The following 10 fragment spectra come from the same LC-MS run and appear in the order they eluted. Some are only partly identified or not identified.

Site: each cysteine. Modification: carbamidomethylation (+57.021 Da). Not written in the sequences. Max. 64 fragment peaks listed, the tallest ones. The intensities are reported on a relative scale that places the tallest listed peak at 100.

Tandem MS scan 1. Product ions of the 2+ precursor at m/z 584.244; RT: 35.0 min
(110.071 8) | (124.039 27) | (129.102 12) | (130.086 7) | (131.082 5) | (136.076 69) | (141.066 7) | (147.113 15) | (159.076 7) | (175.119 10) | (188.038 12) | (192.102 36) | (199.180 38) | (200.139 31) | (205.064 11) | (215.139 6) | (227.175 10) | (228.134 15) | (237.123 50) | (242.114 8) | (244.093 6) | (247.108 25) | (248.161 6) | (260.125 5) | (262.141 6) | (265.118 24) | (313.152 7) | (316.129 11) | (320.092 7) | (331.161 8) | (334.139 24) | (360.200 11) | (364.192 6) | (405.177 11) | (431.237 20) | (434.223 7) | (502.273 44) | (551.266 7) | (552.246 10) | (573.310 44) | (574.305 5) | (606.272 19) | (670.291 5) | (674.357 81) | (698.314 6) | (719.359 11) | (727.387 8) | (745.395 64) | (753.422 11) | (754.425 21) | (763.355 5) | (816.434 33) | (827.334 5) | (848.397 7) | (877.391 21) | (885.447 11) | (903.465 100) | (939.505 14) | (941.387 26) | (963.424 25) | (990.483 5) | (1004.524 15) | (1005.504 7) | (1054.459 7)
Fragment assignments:
- 129.102: y1-H2O+
- 130.086: y1-NH3+
- 141.066: b2-CH4SO+
- 147.113: y1+
- 205.064: b2+
- 262.141: y2+
- 320.092: b3+
- 552.246: parent-CH4SO++
- 606.272: y5+
- 719.359: y6+
- 848.397: y7+
- 963.424: y8+
Potential peptides:
* GM(+15.99)DELSEQDK 90%

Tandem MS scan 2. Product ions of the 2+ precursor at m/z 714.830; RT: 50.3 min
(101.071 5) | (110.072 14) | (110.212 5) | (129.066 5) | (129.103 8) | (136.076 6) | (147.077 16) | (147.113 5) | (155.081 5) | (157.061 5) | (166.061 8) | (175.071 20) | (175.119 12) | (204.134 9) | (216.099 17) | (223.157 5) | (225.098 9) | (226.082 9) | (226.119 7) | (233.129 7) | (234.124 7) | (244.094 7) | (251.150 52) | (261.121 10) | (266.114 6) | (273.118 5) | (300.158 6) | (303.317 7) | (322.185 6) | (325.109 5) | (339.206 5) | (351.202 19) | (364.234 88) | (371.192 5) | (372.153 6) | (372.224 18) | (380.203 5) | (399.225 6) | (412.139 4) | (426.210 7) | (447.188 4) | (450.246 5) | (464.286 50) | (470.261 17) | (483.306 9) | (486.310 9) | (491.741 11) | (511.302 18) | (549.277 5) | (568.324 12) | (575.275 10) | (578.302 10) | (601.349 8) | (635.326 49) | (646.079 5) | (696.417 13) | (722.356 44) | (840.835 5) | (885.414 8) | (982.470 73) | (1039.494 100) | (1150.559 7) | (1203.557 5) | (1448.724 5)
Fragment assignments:
- 101.071: Q immonium
- 129.066: int. GA
- 136.076: Y immonium
- 147.077: a2+
- 155.081: int. GP
- 157.061: b2-H2O+
- 175.071: b2+
- 175.119: y1+
- 216.099: int. SQ
- 233.129: int. PY-CO
- 244.094: b3-H2O+
- 261.121: int. PY
- 273.118: int. SQG
- 322.185: y2+
- 372.153: b4-H2O+
- 447.188: b5+
- 450.246: y3+
- 491.741: y9++
- 575.275: y11-H2O++
- 578.302: y5+
- 635.326: y6+
- 722.356: y7+
- 885.414: y8+
- 982.470: y9+
- 1039.494: y10+
Potential peptides:
* SSSQGPYSGGAQFR 99%

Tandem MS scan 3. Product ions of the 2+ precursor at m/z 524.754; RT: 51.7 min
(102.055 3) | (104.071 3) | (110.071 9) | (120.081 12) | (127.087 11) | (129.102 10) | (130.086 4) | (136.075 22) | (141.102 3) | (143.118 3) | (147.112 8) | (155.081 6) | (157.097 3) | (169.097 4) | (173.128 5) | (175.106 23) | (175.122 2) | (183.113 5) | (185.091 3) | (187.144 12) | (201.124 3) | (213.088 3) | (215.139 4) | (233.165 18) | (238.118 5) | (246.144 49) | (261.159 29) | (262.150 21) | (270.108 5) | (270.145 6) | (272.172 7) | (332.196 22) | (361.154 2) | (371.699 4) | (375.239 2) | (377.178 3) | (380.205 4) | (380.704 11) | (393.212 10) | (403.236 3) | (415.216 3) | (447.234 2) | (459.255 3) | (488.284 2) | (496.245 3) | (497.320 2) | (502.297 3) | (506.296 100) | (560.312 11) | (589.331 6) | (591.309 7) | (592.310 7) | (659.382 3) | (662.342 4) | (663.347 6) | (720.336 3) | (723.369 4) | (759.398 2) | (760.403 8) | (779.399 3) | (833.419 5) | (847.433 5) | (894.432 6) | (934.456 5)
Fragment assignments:
- 127.087: a2+
- 129.102: y1-H2O+
- 130.086: y1-NH3+
- 147.112: y1+
- 155.081: b2+
- 270.108: b3+
- 496.245: y9++
- 502.297: y5+
- 589.331: y6+
- 779.399: y7+
- 894.432: y8+
Potential peptides:
* GPDW(+3.99)SGNAIK 40%
* something unlisted 60%

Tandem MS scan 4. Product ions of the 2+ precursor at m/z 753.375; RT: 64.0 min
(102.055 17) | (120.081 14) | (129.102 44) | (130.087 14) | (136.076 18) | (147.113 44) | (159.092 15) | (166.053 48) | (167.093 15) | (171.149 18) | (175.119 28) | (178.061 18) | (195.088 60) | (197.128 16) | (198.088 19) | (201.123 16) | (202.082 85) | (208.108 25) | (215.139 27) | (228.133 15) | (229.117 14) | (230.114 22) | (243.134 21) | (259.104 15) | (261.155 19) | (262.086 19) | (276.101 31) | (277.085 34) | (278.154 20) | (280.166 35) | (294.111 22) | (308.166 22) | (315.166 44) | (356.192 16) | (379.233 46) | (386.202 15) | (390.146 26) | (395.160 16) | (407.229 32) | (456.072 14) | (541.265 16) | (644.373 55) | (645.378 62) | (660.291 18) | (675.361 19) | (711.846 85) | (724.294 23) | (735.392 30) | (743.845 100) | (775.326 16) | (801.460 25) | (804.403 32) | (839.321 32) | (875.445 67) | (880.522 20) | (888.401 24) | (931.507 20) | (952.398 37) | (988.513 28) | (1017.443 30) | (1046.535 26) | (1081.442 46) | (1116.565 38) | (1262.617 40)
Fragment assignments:
- 102.055: y1-CH4SO+
- 166.053: y1+
- 202.082: b2+
- 230.114: y2-CH4SO+
- 276.101: y2-H2O+
- 277.085: y2-NH3+
- 294.111: y2+
- 315.166: b3+
- 386.202: b4+
- 395.160: y3+
- 880.522: b9+
Potential peptides:
* SNLAGKPVICATQM(+15.99) 85%
* something unlisted 15%

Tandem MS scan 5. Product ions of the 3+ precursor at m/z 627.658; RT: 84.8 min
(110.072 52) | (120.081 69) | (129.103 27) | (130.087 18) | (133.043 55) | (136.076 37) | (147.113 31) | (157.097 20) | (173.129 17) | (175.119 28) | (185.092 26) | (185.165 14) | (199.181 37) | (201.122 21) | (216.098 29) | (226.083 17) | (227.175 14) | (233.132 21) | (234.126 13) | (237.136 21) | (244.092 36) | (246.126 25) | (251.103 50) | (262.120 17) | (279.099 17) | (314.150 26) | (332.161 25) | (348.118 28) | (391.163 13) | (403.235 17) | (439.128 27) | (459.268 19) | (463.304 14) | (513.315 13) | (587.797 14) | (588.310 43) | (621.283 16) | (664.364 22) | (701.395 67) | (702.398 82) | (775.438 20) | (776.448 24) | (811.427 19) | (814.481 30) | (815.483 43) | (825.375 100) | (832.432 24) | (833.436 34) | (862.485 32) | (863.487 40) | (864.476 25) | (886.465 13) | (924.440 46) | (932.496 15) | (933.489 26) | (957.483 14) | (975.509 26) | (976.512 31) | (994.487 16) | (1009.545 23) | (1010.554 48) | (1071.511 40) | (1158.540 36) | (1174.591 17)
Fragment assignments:
- 110.072: H immonium
- 120.081: F immonium
- 129.103: y1-H2O+
- 130.087: y1-NH3+
- 147.113: y1+
- 199.181: a2+
- 201.122: y2-NH3+
- 227.175: b2+
- 587.797: y10++
- 664.364: y6+
- 811.427: y7+
- 1174.591: y10+
Potential peptides:
* IIEHDVPEHFFGELAK 65%
* something unlisted 35%

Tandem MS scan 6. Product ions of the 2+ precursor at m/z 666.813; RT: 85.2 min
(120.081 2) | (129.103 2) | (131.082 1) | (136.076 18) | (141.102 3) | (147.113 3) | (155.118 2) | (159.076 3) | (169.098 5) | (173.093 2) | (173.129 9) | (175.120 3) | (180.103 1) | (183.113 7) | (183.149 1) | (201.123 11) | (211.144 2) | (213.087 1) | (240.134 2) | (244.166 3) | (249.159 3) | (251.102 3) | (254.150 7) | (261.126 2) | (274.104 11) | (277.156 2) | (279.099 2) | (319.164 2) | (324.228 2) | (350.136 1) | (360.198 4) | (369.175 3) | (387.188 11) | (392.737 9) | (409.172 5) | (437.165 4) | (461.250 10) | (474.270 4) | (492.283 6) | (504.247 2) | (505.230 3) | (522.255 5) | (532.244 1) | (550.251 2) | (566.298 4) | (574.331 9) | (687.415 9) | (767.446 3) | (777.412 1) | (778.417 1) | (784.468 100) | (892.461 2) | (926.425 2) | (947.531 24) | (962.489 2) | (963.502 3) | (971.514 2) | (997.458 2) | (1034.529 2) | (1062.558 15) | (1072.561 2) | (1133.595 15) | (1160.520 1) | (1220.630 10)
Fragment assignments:
- 120.081: F immonium
- 129.103: y1-H2O+
- 136.076: Y immonium
- 147.113: y1+
- 173.093: b2+
- 244.166: y2+
- 926.425: y8+
- 997.458: y9+
- 1160.520: y10+
Potential peptides:
* ATYADSFEGFPK 55%
* something unlisted 45%

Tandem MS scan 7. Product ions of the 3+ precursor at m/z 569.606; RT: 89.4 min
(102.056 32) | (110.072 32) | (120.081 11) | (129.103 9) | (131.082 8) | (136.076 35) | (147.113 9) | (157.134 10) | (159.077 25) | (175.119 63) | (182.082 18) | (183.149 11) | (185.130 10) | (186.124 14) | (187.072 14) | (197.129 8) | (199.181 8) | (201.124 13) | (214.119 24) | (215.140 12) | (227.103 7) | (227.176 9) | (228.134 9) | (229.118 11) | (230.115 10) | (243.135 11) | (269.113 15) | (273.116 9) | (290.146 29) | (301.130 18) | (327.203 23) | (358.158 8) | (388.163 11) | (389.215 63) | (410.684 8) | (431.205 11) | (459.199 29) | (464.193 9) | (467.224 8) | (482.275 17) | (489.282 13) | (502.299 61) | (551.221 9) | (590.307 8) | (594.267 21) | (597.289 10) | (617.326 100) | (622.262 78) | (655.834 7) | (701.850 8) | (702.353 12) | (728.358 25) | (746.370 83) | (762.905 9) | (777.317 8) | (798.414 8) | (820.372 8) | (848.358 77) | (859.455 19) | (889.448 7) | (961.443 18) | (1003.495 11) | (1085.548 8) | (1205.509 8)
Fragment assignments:
- 102.056: E immonium
- 110.072: H immonium
- 131.082: a2+
- 136.076: Y immonium
- 159.077: b2+
- 175.119: y1+
- 201.124: int. DL-CO
- 215.140: int. EI-CO
- 227.103: int. PE
- 229.118: int. DL
- 243.135: int. EI
- 273.116: y2-NH3+
- 290.146: y2+
- 301.130: int. YH
- 388.163: int. SYH
- 389.215: y3+
- 431.205: a4+
- 459.199: b4+
- 464.193: int. YHY
- 502.299: y4+
- 594.267: a5+
- 617.326: y5+
- 622.262: b5+
- 728.358: y6-H2O+
- 746.370: y6+
- 848.358: b7+
- 859.455: y7+
- 961.443: b8+
- 1085.548: y9+
- 1205.509: b10+
Potential peptides:
* ASYHYPEIEDLVDR 99%

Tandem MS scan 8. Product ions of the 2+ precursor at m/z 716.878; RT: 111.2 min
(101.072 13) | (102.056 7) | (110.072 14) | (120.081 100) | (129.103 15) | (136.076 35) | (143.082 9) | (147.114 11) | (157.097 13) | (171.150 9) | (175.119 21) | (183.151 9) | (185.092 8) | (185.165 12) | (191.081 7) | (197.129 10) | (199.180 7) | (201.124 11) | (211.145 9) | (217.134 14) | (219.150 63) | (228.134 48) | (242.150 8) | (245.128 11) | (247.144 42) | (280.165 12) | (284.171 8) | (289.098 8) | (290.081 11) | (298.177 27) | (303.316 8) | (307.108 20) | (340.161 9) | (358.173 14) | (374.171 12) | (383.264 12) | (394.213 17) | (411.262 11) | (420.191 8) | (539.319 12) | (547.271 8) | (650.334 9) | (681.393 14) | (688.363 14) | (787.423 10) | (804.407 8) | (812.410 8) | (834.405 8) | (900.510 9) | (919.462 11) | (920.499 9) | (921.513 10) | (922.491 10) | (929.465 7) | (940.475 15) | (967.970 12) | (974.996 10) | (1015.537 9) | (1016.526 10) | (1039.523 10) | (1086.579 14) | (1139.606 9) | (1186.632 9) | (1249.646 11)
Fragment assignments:
- 102.056: y1-H2O+
- 110.072: H immonium
- 120.081: F immonium
- 219.150: a2+
- 247.144: b2+
- 340.161: y3-H2O+
- 358.173: y3+
- 394.213: b3+
- 681.393: y6+
- 940.475: y9+
Potential peptides:
* VFFVSGDPLLHTT 80%
* something unlisted 20%

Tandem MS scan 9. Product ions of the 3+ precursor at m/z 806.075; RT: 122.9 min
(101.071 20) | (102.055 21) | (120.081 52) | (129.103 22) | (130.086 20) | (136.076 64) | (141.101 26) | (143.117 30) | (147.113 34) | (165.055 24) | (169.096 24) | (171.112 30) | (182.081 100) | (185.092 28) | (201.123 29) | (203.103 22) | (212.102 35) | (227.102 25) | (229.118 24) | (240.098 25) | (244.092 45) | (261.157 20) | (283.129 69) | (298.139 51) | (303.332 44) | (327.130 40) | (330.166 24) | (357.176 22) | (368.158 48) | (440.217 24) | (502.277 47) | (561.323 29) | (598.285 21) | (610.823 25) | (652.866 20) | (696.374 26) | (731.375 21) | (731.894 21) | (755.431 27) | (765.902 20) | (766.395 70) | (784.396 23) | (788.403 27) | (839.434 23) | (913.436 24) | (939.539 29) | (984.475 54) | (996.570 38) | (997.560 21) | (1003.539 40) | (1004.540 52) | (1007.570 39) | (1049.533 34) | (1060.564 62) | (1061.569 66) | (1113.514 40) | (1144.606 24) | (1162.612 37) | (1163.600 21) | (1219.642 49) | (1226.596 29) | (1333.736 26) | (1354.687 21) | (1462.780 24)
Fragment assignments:
- 101.071: Q immonium
- 102.055: E immonium
- 120.081: F immonium
- 136.076: Y immonium
- 141.101: a2+
- 169.096: b2+
- 182.081: y1+
- 283.129: y2+
- 298.139: b3+
- 330.166: int. LES
- 357.176: int. IDQ
- 765.902: b15-H2O++
- 766.395: b7+
- 1049.533: b10+
- 1144.606: b11-H2O+
- 1162.612: b11+
- 1219.642: b12+
Potential peptides:
* APEALFHPSVLGLESAGIDQTTY 90%

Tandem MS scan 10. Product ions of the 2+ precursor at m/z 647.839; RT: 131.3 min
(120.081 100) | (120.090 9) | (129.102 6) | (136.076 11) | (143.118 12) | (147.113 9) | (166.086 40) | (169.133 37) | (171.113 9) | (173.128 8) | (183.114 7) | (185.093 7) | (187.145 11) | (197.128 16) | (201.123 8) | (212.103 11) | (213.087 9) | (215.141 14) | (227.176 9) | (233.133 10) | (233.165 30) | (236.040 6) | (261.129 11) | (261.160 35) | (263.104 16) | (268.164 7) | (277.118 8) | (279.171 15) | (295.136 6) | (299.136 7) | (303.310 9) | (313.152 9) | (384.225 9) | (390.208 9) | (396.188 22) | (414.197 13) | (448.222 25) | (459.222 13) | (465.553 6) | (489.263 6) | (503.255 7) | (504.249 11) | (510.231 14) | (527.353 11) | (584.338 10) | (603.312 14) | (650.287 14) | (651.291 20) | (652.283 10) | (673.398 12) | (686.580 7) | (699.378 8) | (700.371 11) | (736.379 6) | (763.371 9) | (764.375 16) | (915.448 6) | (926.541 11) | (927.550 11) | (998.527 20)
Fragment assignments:
- 120.081: F immonium
- 166.086: y1+
- 233.165: a2+
- 261.160: b2+
- 279.171: y2+
- 299.136: int. NPS
- 313.152: int. PSQ
- 390.208: b3+
- 414.197: int. PSQT
- 489.263: b4+
- 603.312: b5+
- 700.371: b6+
- 915.448: b8+
Potential peptides:
* LFEVNPSQTLF 99%

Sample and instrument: Peptides were generated by digestion with trypsin. MS2 fragmentation method: HCD.